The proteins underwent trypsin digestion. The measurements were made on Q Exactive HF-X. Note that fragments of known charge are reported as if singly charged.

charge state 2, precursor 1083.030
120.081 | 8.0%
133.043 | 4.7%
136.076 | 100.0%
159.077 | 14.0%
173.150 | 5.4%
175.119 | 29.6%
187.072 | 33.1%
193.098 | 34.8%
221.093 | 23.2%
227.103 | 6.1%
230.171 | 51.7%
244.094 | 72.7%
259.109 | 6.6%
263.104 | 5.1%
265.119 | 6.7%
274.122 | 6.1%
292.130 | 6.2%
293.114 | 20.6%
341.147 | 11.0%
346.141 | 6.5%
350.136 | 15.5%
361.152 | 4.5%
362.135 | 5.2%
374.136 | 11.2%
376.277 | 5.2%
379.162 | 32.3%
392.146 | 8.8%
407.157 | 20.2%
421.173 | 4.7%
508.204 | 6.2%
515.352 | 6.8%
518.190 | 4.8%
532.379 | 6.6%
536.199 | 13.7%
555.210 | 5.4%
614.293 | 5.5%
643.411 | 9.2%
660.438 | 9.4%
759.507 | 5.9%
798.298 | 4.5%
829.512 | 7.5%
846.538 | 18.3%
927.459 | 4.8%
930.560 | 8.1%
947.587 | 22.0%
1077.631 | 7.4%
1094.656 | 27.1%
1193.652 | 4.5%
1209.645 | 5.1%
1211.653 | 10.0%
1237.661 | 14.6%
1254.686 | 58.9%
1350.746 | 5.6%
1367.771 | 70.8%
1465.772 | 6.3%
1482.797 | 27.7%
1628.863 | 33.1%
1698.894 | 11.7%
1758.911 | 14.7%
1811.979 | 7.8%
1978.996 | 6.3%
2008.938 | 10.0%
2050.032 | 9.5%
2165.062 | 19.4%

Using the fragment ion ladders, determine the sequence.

Precursor at m/z 1083.030 and 2+, hence neutral mass 2164.045 Da.

From the C-terminus, the y series, with water plus one proton (19.018) as its origin:
y1 175.119: +156.101 = R
y2 532.379: +357.260 = K(+229.16)
y3 660.438: +128.059 = Q
y4 759.507: +99.069 = V
y5 846.538: +87.031 = S
y6 947.587: +101.049 = T
y7 1094.656: +147.069 = F
y8 1254.686: +160.030 = C(+57.02)
y9 1367.771: +113.085 = L/I
y10 1482.797: +115.026 = D
y12 1758.911: +276.114 = a mass that would fit E + F
y14 1978.996: +220.085 = a mass that would fit G + Y
y15 2050.032: +71.036 = A
The last y ion falls 115.02 short of MH+, which corresponds to D

b-ion series, N-terminus onward, starting at 1.007 (a proton):
b ion 187.072: +186.065 = a mass that would fit W, or A + D, or E + G
b ion 244.094: +57.022 = G
b ion 407.157: +163.063 = Y
b ion 536.199: +129.042 = E
b ion 798.298: +262.099 = a mass that would fit D + F, or M + M

Between the cleavages of b 536.199 and y 1482.797, by the precursor mass: 147.06 = F

Matched to DAGYEFDIC[Carbamidomethyl]FTSVQK[TMT6plex]R, 2164.046 Da calc. Note that the steps do not separate L from I.

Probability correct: 99%
Marked peaks: immonium F 120.081; immonium C(cam) 133.043; immonium Y 136.076; a2+ 159.077; y1+ 175.119; b2+ 187.072; internal GY-CO 193.098; internal GY 221.093; intact tag 230.171; b3+ 244.094; internal FD 263.104; internal YE-CO 265.119; internal IC[Carbamidomethyl] 274.122; internal AGY 292.130; internal YE 293.114; internal GYE 350.136; internal EFD-H2O 374.136; a4+ 379.162; internal EFD 392.146; b4+ 407.157; internal AGYE 421.173; a5+ 508.204; y2-NH3+ 515.352; b5-H2O+ 518.190; y2+ 532.379; b5+ 536.199; internal YEFD 555.210; y3-NH3+ 643.411; y3+ 660.438; y4+ 759.507; b7+ 798.298; y5-NH3+ 829.512; y5+ 846.538; y6-NH3+ 930.560; y6+ 947.587; y7-NH3+ 1077.631; y7+ 1094.656; y8-NH3+ 1237.661; y8+ 1254.686; y9-NH3+ 1350.746; y9+ 1367.771; y10-NH3+ 1465.772; y10+ 1482.797; y12+ 1758.911; y14+ 1978.996; y15+ 2050.032; p+ 2165.062